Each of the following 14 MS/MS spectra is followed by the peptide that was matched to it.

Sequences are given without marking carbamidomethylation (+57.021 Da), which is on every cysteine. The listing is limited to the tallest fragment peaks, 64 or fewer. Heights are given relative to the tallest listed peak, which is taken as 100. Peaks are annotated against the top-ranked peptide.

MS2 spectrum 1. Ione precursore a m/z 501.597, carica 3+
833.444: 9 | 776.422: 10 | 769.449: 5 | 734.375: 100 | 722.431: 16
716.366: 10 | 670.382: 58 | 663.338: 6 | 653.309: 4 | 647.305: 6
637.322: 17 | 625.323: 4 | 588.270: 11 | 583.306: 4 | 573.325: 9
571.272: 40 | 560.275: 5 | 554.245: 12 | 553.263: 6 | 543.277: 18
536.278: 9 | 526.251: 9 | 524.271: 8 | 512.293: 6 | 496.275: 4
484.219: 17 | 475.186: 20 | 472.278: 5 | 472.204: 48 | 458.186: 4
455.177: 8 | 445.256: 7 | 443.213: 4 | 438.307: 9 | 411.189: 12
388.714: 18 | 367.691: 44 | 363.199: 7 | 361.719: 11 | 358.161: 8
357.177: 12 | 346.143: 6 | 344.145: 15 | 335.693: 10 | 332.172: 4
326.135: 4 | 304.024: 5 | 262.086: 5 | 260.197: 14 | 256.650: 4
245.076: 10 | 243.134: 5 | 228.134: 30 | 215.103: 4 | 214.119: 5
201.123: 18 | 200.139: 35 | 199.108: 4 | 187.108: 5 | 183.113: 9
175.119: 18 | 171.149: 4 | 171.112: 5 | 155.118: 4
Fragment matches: 260.20 = y2 +IK, 536.28 = y4 +M[Oxidation]E, 637.32 = y5 +T, 734.38 = y6 +P, 367.69 = y6 2+, 833.44 = y7 +V, 228.13 = b2 +NL, 357.18 = b3 +E, 472.20 = b4 +D, 571.27 = b5 +V, 472.28 = y4-CH4SO, 573.33 = y5-CH4SO, 670.38 = y6-CH4SO, 716.37 = y6-H2O, 335.69 = y6-CH4SO 2+, 769.45 = y7-CH4SO, 455.18 = b4-NH3, 553.26 = b5-H2O, 554.25 = b5-NH3, 653.31 = b6-NH3, 200.14 = a2, 543.28 = a5, 171.11 = int. PT-CO, 187.11 = int. DV-CO, 199.11 = int. PT, 215.10 = int. DV, 243.13 = int. LE, 245.08 = int. ED, 326.14 = int. EDV-H2O, 344.15 = int. EDV, 346.14 = int. PTM[Oxidation], 358.16 = int. LED, 443.21 = int. EDVV, 475.19 = int. PTM[Oxidation]E, 588.27 = int. PTM[Oxidation]EI
Best match: NLEDVVVPTM[Oxidation]EIK
Confidence: 0.99
Other candidates: n/a
PTMs: oxidation on M10; Neutral mass: 1501.769 Da

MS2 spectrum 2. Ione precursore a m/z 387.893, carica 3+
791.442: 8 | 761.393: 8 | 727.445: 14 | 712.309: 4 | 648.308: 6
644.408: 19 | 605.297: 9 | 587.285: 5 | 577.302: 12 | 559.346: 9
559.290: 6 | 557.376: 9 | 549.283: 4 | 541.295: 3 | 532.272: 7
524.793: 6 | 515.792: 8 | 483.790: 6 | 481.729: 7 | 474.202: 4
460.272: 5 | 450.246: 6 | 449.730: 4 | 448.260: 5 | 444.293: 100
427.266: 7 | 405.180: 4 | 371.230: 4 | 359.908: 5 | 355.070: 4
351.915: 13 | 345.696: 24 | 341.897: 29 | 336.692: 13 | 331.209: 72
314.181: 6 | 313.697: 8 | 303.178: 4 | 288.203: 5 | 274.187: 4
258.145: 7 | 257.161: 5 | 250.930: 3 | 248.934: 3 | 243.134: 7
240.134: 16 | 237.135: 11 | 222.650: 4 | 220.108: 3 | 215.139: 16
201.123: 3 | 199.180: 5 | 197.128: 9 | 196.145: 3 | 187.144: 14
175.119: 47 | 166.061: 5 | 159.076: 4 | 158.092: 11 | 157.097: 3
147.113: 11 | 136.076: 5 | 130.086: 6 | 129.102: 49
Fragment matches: 175.12 = y1 +R, 274.19 = y2 +V, 331.21 = y3 +G, 444.29 = y4 +L, 222.65 = y4 2+, 557.38 = y5 +I, 644.41 = y6 +S, 791.44 = y7 +M[Oxidation], 460.27 = y8 2+ +K, 524.79 = y9 2+ +E, 243.13 = b2 +IE, 371.23 = b3 +K, 605.30 = b5 +M[Oxidation]S, 158.09 = y1-NH3, 257.16 = y2-NH3, 314.18 = y3-NH3, 427.27 = y4-NH3, 727.45 = y7-CH4SO, 515.79 = y9-H2O 2+, 541.30 = b5-CH4SO, 587.29 = b5-H2O, 215.14 = a2, 577.30 = a5, 129.10 = int. GV-CO, 157.10 = int. GV, 201.12 = int. SI, 240.13 = int. EK-H2O, 258.15 = int. EK, 405.18 = int. EKM[Oxidation]
Best match: IEKM[Oxidation]SILGVR
Confidence: 0.99
Other candidates: n/a
PTMs: oxidation on M4; Neutral mass: 1160.657 Da

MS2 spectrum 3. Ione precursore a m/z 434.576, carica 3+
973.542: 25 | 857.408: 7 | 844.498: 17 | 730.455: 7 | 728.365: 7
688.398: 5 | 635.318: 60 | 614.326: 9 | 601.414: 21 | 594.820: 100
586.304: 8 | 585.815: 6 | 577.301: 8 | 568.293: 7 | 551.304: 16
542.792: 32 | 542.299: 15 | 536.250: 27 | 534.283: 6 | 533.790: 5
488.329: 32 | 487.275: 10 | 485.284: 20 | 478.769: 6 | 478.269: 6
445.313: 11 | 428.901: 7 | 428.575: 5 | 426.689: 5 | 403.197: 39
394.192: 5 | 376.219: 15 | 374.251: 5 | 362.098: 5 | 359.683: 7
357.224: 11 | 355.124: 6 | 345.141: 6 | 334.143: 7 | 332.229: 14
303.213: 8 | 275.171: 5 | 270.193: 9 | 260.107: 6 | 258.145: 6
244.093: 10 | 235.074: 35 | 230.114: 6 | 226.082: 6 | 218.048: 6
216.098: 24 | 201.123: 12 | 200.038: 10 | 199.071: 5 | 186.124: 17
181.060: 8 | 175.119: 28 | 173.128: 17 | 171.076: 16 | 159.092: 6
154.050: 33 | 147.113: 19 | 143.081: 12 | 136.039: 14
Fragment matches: 175.12 = y1 +R, 303.21 = y2 +K, 488.33 = y4 +GK, 601.41 = y5 +I, 730.46 = y6 +E, 844.50 = y7 +N, 973.54 = y8 +E, 487.28 = y8 2+, 551.30 = y9 2+ +Q, 594.82 = y10 2+ +S, 201.12 = b2 +IS, 478.27 = y8-H2O 2+, 542.30 = y9-H2O 2+, 542.79 = y9-NH3 2+, 585.82 = y10-H2O 2+, 586.30 = y10-NH3 2+, 173.13 = a2, 428.58 = p-H2O 3+, 428.90 = p-NH3 3+, 186.12 = int. GK, 216.10 = int. SQ, 226.08 = int. EN-H2O, 244.09 = int. EN, 345.14 = int. SQE, 478.77 = y8-H2O 2+ 13C
Best match: ISQENEIGKKR
Confidence: 0.99
Other candidates: n/a
PTMs: none; Neutral mass: 1300.706 Da

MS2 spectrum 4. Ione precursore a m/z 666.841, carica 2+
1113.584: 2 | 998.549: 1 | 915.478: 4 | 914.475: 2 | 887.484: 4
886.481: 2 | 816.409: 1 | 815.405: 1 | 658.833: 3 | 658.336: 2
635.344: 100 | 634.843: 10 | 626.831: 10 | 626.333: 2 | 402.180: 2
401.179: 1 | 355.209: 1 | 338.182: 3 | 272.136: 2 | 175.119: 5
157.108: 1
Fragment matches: 175.12 = y1 +R, 272.14 = b2 +RD, 401.18 = b3 +E, 815.41 = b7, 914.48 = b8 +V, 157.11 = y1-H2O, 355.21 = y3-CH4SO, 402.18 = y3-NH3, 915.48 = y8-NH3, 886.48 = a8, 634.84 = p-CH4SO 2+
Best match: RDEMLGLVPM[Oxidation]R
Confidence: 0.90
Other candidates: n/a
PTMs: oxidation on M10; Neutral mass: 1331.667 Da

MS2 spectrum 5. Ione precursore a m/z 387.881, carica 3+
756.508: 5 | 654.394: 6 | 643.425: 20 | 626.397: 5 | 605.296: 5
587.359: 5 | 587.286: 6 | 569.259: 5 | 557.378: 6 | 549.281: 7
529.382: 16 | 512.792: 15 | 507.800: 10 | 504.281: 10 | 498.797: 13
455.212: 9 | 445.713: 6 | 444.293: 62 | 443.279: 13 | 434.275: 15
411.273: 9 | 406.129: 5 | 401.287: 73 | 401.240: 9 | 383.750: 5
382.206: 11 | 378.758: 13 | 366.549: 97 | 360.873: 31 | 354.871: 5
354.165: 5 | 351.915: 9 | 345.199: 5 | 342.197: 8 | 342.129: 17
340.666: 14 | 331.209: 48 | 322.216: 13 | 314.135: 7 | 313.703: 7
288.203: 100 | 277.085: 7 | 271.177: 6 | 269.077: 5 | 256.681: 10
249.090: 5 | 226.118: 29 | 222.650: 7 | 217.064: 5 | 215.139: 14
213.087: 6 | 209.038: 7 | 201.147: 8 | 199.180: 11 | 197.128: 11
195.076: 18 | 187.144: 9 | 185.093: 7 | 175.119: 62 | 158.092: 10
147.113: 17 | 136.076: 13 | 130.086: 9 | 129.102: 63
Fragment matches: 175.12 = y1 +R, 288.20 = y2 +I, 401.29 = y3 +I, 201.15 = y3 2+, 529.38 = y4 +K, 643.43 = y5 +N, 322.22 = y5 2+, 756.51 = y6 +I, 378.76 = y6 2+, 443.28 = y7 2+ +E, 507.80 = y8 2+ +E, 277.09 = b2 +M[Oxidation]E, 406.13 = b3 +E, 158.09 = y1-NH3, 271.18 = y2-NH3, 256.68 = y4-NH3 2+, 626.40 = y5-NH3, 313.70 = y5-NH3 2+, 434.28 = y7-H2O 2+, 498.80 = y8-H2O 2+, 213.09 = b2-CH4SO, 342.13 = b3-CH4SO, 455.21 = b4-CH4SO, 569.26 = b5-CH4SO, 249.09 = a2, 366.55 = p-CH4SO 3+, 382.21 = p-NH3 3+
Best match: M[Oxidation]EEINKIIR
Confidence: 0.99
Other candidates: n/a
PTMs: oxidation on M1; Neutral mass: 1160.621 Da

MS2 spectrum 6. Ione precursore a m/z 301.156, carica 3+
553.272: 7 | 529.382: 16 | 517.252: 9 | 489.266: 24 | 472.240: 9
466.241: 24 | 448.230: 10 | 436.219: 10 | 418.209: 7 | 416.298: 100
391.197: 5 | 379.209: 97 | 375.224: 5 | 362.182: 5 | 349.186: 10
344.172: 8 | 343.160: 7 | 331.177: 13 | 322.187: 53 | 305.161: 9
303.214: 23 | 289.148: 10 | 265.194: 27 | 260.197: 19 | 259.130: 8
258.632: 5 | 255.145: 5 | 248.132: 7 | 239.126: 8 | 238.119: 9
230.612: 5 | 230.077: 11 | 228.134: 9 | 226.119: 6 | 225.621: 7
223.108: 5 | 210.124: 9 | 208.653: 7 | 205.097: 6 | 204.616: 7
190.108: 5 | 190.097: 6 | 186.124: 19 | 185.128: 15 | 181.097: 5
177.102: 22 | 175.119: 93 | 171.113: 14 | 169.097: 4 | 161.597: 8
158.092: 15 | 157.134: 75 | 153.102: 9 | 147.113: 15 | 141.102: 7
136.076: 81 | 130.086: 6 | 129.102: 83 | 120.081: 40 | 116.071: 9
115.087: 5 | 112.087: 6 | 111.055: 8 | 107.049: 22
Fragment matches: 175.12 = y1 +R, 322.19 = y2 +F, 161.60 = y2 2+, 379.21 = y3 +G, 190.11 = y3 2+, 466.24 = y4 +S, 553.27 = y5 +S, 186.12 = b2 +GK, 349.19 = b3 +Y, 436.22 = b4 +S, 158.09 = y1-NH3, 305.16 = y2-NH3, 362.18 = y3-NH3, 448.23 = y4-H2O, 169.10 = b2-NH3, 331.18 = b3-H2O, 418.21 = b4-H2O, 177.10 = int. GF-CO, 205.10 = int. GF, 112.09 = imm(R-NH3), 120.08 = imm(F), 136.08 = imm(Y)
Best match: GKYSSGFR
Confidence: 0.99
Other candidates: n/a
PTMs: none; Neutral mass: 900.446 Da

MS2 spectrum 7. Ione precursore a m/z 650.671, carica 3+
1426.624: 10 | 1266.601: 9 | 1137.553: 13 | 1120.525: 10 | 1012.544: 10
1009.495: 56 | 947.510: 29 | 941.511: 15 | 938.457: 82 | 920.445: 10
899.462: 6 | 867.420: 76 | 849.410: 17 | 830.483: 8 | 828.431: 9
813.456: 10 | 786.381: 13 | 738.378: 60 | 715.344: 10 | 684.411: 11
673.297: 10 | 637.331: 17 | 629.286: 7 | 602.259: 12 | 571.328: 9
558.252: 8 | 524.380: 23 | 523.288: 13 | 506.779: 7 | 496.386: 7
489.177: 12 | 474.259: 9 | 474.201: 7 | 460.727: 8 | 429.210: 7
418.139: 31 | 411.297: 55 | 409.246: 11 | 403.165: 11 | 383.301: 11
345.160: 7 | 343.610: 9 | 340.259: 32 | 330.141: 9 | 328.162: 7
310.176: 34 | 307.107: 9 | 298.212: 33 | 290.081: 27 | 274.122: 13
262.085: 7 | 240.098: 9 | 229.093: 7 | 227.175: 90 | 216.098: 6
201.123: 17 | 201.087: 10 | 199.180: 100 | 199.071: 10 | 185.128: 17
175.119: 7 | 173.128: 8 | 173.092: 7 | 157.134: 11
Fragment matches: 310.18 = y2 +YK, 409.25 = y3 +V, 523.29 = y4 +N, 637.33 = y5 +N, 738.38 = y6 +T, 867.42 = y7 +E, 938.46 = y8 +A, 1009.50 = y9 +A, 1137.55 = y10 +Q, 1266.60 = y11 +E, 1426.62 = y12 +C, 227.18 = b2 +IL, 340.26 = b3 +L, 411.30 = b4 +A, 524.38 = b5 +I, 684.41 = b6 +C, 813.46 = b7 +E, 941.51 = b8 +Q, 1012.54 = b9 +A, 849.41 = y7-H2O, 920.45 = y8-H2O, 460.73 = y8-H2O 2+, 1120.53 = y10-NH3, 199.18 = a2, 383.30 = a4, 496.39 = a5, 157.13 = int. LA-CO, 173.09 = int. AE-CO, 185.13 = int. LA, 201.09 = int. AE, 216.10 = int. TN, 229.09 = int. NN, 262.09 = int. CE-CO, 274.12 = int. IC, 290.08 = int. CE, 298.21 = int. LLA, 328.16 = int. NNV, 330.14 = int. TNN, 345.16 = int. AIC, 403.17 = int. ICE, 418.14 = int. CEQ, 429.21 = int. TNNV, 474.20 = int. AICE, 489.18 = int. CEQA
Best match: ILLAICEQAAETNNVYK
Confidence: 0.99
Other candidates: n/a
PTMs: only the fixed ones; Neutral mass: 1948.991 Da

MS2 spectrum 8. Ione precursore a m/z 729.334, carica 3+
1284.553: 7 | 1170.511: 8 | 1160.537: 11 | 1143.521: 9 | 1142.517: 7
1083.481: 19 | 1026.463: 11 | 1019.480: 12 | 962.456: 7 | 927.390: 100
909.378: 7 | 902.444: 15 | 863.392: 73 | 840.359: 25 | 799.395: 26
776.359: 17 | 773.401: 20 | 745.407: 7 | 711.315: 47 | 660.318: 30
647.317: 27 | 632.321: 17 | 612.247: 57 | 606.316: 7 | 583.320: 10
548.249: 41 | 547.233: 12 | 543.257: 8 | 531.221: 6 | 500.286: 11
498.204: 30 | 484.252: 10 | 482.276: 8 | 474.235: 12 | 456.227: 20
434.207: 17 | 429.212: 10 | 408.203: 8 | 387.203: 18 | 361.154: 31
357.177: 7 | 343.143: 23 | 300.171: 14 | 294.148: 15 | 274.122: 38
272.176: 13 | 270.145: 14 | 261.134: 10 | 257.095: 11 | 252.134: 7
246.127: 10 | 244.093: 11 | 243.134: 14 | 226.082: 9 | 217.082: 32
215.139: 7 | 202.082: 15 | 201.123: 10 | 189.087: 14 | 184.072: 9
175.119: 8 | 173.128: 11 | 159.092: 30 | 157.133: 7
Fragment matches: 294.15 = y2 +M[Oxidation]K, 498.20 = y4 +GM[Oxidation], 612.25 = y5 +N, 711.32 = y6 +V, 840.36 = y7 +E, 927.39 = y8 +S, 1026.46 = y9 +V, 1083.48 = y10 +G, 1170.51 = y11 +S, 1284.55 = y12 +N, 274.12 = b2 +LC, 361.15 = b3 +S, 474.24 = b4 +L, 660.32 = b5 +W, 773.40 = b6 +L, 902.44 = b7 +E, 1160.54 = b10 +NSG, 434.21 = y4-CH4SO, 548.25 = y5-CH4SO, 647.32 = y6-CH4SO, 776.36 = y7-CH4SO, 863.39 = y8-CH4SO, 909.38 = y8-H2O, 962.46 = y9-CH4SO, 1019.48 = y10-CH4SO, 343.14 = b3-H2O, 456.23 = b4-H2O, 1143.52 = b10-NH3, 246.13 = a2, 632.32 = a5, 745.41 = a6, 173.13 = int. SL-CO, 184.07 = int. NS-H2O, 189.09 = int. SE-CO, 201.12 = int. SL, 202.08 = int. NS, 215.14 = int. LE-CO, 217.08 = int. SE, 226.08 = int. EN-H2O, 243.13 = int. LE, 244.09 = int. EN, 272.18 = int. LW-CO, 300.17 = int. LW, 357.18 = int. LEN, 387.20 = int. SLW, 429.21 = int. WLE, 500.29 = int. SLWL, 543.26 = int. WLEN, 547.23 = int. CSLW, 159.09 = imm(W)
Best match: LCSLWLENSGVSEVNGM[Oxidation]M[Oxidation]K
Confidence: 0.99
Other candidates: n/a
PTMs: oxidation on M17 and oxidation on M18; Neutral mass: 2184.980 Da

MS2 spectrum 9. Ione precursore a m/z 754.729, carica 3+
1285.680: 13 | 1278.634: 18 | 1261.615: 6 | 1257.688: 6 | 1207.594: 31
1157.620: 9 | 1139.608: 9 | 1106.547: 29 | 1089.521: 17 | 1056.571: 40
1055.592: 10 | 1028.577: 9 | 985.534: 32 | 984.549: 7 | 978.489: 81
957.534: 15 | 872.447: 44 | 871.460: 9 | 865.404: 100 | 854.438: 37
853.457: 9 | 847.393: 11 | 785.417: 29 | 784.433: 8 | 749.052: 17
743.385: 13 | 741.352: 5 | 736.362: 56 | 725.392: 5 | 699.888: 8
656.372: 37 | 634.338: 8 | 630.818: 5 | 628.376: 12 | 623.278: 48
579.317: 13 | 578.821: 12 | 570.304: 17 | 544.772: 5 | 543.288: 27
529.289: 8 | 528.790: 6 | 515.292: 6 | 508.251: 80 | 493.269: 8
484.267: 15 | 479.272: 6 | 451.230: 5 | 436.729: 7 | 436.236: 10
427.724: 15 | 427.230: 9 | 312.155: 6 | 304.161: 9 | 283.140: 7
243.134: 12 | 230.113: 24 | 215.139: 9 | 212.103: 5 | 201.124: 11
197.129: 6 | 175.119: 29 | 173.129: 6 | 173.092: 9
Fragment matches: 175.12 = y1 +R, 304.16 = y2 +E, 451.23 = y3 +F, 508.25 = y4 +G, 623.28 = y5 +D, 736.36 = y6 +L, 865.40 = y7 +E, 978.49 = y8 +L, 1106.55 = y9 +Q, 1207.59 = y10 +T, 1278.63 = y11 +A, 543.29 = b5, 656.37 = b6 +I, 784.43 = b7 +Q, 871.46 = b8 +S, 436.24 = b8 2+, 984.55 = b9 +L, 1055.59 = b10 +A, 578.82 = b11 2+ +T, 847.39 = y7-H2O, 1089.52 = y9-NH3, 544.77 = y9-H2O 2+, 1261.62 = y11-NH3, 630.82 = y11-H2O 2+, 853.46 = b8-H2O, 854.44 = b8-NH3, 427.23 = b8-H2O 2+, 427.72 = b8-NH3 2+, 484.27 = b9-NH3 2+, 1139.61 = b11-NH3, 570.30 = b11-NH3 2+, 634.34 = b12-NH3 2+, 515.29 = a5, 628.38 = a6, 749.05 = p-NH3 3+, 173.09 = int. AT, 173.13 = int. SL-CO, 201.12 = int. SL, 212.10 = int. TQ-H2O, 215.14 = int. LE-CO, 230.11 = int. TQ, 243.13 = int. LE
Best match: ARDSLIQSLATQLELDGFER
Confidence: 0.99
Other candidates: n/a
PTMs: none; Neutral mass: 2261.165 Da

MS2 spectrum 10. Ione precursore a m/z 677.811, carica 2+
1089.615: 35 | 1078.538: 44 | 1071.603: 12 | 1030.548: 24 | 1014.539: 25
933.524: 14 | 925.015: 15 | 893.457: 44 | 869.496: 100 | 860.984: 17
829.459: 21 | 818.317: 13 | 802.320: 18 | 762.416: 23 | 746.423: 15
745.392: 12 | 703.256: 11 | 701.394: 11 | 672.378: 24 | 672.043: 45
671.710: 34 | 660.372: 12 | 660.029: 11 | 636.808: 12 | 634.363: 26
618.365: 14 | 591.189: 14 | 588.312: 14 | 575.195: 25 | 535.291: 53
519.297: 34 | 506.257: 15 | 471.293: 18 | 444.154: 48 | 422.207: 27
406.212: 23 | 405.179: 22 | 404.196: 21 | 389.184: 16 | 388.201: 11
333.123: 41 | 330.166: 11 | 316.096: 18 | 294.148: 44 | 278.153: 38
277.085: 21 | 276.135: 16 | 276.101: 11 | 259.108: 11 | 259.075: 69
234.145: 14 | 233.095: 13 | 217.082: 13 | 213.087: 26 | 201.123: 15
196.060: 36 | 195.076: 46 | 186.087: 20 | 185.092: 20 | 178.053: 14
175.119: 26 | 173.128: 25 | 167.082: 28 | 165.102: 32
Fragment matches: 294.15 = y2 +M[Oxidation]K, 422.21 = y3 +Q, 535.29 = y4 +L, 634.36 = y5 +V, 762.42 = y6 +Q, 893.46 = y7 +M, 1078.54 = y9 +GQ, 277.09 = b2 +EM[Oxidation], 404.20 = y3-H2O, 405.18 = y3-NH3, 471.29 = y4-CH4SO, 745.39 = y6-NH3, 829.46 = y7-CH4SO, 1014.54 = y9-CH4SO, 213.09 = b2-CH4SO, 259.08 = b2-H2O, 316.10 = b3-H2O, 444.15 = b4-H2O, 575.20 = b5-H2O, 703.26 = b6-H2O, 802.32 = b7-H2O, 333.12 = int. M[Oxidation]GQ, 389.18 = int. LQM[Oxidation]
Best match: EM[Oxidation]GQMQVLQM[Oxidation]K
Confidence: 0.98
Other candidates: n/a
PTMs: oxidation on M2 and oxidation on M10; Neutral mass: 1353.607 Da

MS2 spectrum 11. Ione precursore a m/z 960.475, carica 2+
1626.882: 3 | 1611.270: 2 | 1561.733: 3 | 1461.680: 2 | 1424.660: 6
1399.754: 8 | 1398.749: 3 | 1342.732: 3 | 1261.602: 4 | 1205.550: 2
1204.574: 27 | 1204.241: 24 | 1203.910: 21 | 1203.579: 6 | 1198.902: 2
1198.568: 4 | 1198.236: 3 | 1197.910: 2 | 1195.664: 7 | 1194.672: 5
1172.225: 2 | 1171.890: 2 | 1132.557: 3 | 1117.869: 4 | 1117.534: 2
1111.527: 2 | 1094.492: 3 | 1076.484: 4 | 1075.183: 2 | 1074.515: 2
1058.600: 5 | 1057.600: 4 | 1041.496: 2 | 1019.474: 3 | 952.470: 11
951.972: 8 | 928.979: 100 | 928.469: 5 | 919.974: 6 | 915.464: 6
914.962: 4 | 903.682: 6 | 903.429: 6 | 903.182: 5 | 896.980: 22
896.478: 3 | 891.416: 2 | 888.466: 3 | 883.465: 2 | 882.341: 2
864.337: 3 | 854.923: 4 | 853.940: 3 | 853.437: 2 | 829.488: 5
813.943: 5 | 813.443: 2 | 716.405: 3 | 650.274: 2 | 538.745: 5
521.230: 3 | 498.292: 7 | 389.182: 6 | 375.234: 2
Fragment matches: 375.23 = y3 +ISR, 716.41 = y6 +NNL, 829.49 = y7 +L, 1057.60 = y9 +EV, 1398.75 = y12 +GFH, 813.44 = y15 2+ +GGL, 951.97 = p-NH3 2+, 952.47 = p-NH3 2+ 13C, 1058.60 = y9 13C
Best match: M[Oxidation]M[Oxidation]GGLGFHEVLNNLISR
Confidence: 0.90
Other candidates: n/a
PTMs: oxidation on M1 and oxidation on M2; Neutral mass: 1918.935 Da

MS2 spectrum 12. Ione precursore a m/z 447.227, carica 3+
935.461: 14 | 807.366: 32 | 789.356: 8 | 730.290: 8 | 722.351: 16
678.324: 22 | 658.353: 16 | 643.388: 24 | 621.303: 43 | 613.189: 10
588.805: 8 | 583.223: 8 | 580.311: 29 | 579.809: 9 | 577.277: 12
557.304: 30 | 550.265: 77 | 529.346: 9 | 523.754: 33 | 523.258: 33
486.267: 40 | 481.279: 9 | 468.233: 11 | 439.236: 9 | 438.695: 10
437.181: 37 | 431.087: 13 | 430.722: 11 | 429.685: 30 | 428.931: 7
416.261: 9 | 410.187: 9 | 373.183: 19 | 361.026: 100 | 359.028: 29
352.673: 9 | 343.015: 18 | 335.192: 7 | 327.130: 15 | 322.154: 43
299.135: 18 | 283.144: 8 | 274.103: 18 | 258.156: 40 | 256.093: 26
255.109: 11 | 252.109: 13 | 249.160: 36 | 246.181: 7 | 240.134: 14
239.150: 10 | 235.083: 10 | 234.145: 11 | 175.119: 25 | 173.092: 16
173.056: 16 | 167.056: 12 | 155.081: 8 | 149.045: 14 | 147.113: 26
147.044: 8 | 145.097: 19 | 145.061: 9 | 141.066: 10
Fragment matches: 175.12 = y1 +R, 577.28 = y4 +ECL, 678.32 = y5 +T, 807.37 = y6 +E, 935.46 = y7 +K, 468.23 = y7 2+, 588.81 = y9 2+ +IQ, 789.36 = y6-H2O, 523.26 = y8-H2O 2+, 523.75 = y8-NH3 2+, 249.16 = a2
Best match: YIQKETECLR
Confidence: 0.99
Other candidates: n/a
PTMs: only the fixed ones; Neutral mass: 1338.659 Da

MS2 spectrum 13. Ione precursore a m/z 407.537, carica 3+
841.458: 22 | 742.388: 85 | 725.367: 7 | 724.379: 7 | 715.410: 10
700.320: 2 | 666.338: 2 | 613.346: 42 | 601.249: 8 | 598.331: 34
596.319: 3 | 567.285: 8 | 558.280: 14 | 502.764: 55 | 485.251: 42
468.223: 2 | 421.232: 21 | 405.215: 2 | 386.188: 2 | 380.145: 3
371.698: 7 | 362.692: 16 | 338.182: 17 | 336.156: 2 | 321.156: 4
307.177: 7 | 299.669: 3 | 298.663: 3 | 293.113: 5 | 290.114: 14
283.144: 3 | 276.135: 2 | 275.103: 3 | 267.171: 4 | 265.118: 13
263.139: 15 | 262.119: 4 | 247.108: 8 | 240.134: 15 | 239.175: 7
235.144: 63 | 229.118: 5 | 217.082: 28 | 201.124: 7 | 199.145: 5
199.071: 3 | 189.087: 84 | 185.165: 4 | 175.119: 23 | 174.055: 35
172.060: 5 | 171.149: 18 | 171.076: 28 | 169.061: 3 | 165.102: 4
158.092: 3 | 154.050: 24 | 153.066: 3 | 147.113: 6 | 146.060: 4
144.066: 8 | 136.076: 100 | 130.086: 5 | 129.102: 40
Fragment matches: 175.12 = y1 +R, 338.18 = y2 +Y, 485.25 = y3 +F, 613.35 = y4 +K, 307.18 = y4 2+, 742.39 = y5 +E, 371.70 = y5 2+, 841.46 = y6 +V, 421.23 = y6 2+, 502.76 = y7 2+ +Y, 567.29 = y8 2+ +E, 217.08 = b2 +SE, 380.15 = b3 +Y, 158.09 = y1-NH3, 321.16 = y2-NH3, 468.22 = y3-NH3, 596.32 = y4-NH3, 298.66 = y4-NH3 2+, 724.38 = y5-H2O, 725.37 = y5-NH3, 362.69 = y5-H2O 2+, 558.28 = y8-H2O 2+, 199.07 = b2-H2O, 189.09 = a2, 201.12 = int. VE-CO, 229.12 = int. VE, 235.14 = int. YV-CO, 263.14 = int. YV, 265.12 = int. EY-CO, 275.10 = int. EY-H2O, 293.11 = int. EY, 405.22 = int. EKF, 136.08 = imm(Y)
Best match: SEYVEKFYR
Confidence: 0.99
Other candidates: n/a
PTMs: none; Neutral mass: 1219.589 Da

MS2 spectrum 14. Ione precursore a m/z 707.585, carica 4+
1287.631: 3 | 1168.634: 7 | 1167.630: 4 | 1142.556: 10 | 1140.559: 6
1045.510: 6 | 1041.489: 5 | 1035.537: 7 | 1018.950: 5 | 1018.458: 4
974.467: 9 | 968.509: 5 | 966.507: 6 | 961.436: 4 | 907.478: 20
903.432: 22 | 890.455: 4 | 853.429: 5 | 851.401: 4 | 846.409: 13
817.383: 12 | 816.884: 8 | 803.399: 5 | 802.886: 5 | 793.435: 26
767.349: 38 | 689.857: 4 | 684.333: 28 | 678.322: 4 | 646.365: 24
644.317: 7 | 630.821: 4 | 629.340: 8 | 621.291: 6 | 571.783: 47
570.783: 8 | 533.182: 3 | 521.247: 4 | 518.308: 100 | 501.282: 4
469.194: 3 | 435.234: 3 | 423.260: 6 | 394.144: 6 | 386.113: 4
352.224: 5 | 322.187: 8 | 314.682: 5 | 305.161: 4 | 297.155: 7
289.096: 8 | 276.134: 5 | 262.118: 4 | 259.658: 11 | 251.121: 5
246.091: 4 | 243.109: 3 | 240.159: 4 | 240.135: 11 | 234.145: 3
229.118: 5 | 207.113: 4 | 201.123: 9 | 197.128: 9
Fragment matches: 322.19 = y2 +FR, 518.31 = y4 +PV, 259.66 = y4 2+, 646.37 = y5 +Q, 793.44 = y6 +F, 907.48 = y7 +N, 1035.54 = y8 +Q, 621.29 = b5, 1041.49 = b8 +KYE, 521.25 = b8 2+, 1140.56 = b9 +V, 570.78 = b9 2+, 1287.63 = b10 +F, 644.32 = b10 2+, 767.35 = b12 2+ +MD, 816.88 = b13 2+ +V, 305.16 = y2-NH3, 501.28 = y4-NH3, 629.34 = y5-NH3, 890.46 = y7-NH3, 197.13 = int. PV, 201.12 = int. EV-CO, 229.12 = int. EV, 243.11 = int. QN, 262.12 = int. NF, 276.13 = int. FQ, 289.10 = int. CQ, 394.14 = int. FMD, 817.38 = b13 2+ 13C
Best match: KSFEEKYEVFMDVCQNFQPVFR
Confidence: 0.99
Other candidates: n/a
PTMs: only the fixed ones; Neutral mass: 2826.311 Da

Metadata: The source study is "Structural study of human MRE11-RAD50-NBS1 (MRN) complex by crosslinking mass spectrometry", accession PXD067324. The specimen is from Homo sapiens. Crosslinking mass spectrometry of purified recombinant human MRE11-RAD50-NBS1 (MRN) complex bound to DNA in the presence of ATM, to support cryo-EM structural models of DNA end sensing. One crosslinked gel sample was injected twice with two stepped collision energy settings. Proteolysis was carried out with trypsin. Note that the instrument was Orbitrap Exploris 480. The software merged each recognised isotope cluster into one peak at charge 1.